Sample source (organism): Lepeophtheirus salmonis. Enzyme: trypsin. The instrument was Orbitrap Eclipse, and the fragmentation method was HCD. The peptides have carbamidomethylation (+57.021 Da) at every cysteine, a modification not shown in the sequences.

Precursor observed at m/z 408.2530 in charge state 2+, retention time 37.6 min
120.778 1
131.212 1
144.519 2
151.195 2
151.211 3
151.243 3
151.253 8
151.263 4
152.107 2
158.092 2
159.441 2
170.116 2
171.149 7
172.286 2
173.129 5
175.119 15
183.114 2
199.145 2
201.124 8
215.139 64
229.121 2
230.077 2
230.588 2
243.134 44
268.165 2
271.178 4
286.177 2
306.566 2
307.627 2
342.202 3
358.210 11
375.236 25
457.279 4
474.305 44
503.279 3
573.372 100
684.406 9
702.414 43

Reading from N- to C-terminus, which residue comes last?
R, arginine.

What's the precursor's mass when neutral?
814.491 Da, found by subtracting 1.00728 from the m/z and multiplying the difference by 2.

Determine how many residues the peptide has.
7 residues in total.

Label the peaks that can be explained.
y1+ (175.119), y3+ (375.236), y4+ (474.305), y5+ (573.372), y6+ (702.414), b2+ (243.134), b3+ (342.202), y1-NH3+ (158.092), y2-NH3+ (271.178), y3-NH3+ (358.210), y4-NH3+ (457.279), y6-H2O+ (684.406), a2+ (215.139), int(VV-CO) (171.149), int(SL-CO) (173.129), int(SL-H2O) (183.114), int(VV) (199.145), int(SL) (201.124), int(EV) (229.121), int(VVS-H2O) (268.165), int(VVS) (286.177)

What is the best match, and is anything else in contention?
LEVVSLR (0.99)

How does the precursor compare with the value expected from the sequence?
m/z calculated: 408.2529. Resulting error: +0.2 ppm.

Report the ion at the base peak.
It is y5+ at m/z 573.372: the last 5 residues (VVSLR), charge 1+.

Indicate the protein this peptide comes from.
(salmon louse) hypothetical protein (LSAA_12263, A0A7R8HAS0), residues 76 to 82.